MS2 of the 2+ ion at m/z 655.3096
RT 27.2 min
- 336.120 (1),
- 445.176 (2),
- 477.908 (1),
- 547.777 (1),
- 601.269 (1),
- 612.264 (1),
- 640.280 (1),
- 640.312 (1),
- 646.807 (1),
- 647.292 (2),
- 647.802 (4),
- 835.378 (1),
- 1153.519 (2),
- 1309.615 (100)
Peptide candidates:
- RPMSEFSGGWR (probable, 90%)
PTMs: none; Formula: C57H84N18O16S; Mass error: +1.0 ppm; Share of listed intensity explained: 88%; Cleavages seen: 3 of 10; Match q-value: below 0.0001; Protein match: ABC transporter ATP-binding protein (CCNA_01769, A0A0H3C913); Residues: 141-151; Precursor neutral mass: 1308.605 Da
What each peak is: 601.269: b5, 646.807: parent-17^2, 835.378: b7, 1153.519: y10, 1309.615: parent

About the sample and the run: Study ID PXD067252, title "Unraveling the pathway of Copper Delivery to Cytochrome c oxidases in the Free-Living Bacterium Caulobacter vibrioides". In terms of species, the sample is from Caulobacter vibrioides NA1000. Experimental condition: strain: NA1000; material: whole cells. Proteolysis was carried out with trypsin. Run on timsTOF Pro.